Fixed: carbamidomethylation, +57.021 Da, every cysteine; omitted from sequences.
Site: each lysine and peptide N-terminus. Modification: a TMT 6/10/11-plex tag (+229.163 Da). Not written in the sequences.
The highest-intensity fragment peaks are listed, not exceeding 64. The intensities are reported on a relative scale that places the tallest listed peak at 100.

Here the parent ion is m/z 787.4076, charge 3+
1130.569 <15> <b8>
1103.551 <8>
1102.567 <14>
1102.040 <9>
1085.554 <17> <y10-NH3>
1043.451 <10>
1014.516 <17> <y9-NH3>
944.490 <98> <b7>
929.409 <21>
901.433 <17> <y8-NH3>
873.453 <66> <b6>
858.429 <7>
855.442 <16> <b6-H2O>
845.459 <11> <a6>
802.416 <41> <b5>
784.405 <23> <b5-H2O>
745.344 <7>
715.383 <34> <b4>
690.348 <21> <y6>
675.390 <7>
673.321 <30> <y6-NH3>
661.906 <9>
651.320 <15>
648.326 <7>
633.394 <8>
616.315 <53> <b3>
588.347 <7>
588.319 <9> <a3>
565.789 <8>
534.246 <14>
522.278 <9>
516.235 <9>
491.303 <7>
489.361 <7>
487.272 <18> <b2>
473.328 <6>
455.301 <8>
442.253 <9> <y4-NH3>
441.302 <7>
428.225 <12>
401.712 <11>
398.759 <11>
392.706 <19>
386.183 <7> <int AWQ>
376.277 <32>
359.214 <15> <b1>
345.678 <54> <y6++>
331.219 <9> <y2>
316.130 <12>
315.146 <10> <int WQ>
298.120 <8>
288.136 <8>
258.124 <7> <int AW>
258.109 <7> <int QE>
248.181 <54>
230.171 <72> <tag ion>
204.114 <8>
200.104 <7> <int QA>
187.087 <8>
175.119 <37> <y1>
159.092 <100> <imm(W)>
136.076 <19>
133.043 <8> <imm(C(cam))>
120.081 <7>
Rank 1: EQEVSAAWQALLDACAGRR
Estimated confidence: confident, 99%
Alternative assignments: nothing close
Calculated mass: 2359.1906 Da; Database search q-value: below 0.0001; Protein's organism: Mus musculus; Observed mass: 2359.201 Da; Stretches of unproven order: Q9-D13, A14-G17

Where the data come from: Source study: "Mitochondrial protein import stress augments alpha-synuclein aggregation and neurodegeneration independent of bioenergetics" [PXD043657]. Derived from Mus musculus. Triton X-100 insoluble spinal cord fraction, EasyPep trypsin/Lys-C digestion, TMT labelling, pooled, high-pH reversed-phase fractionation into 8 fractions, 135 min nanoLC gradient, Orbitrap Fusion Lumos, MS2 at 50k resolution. Digestion of the proteins employed trypsin. Measured on Orbitrap Fusion Lumos.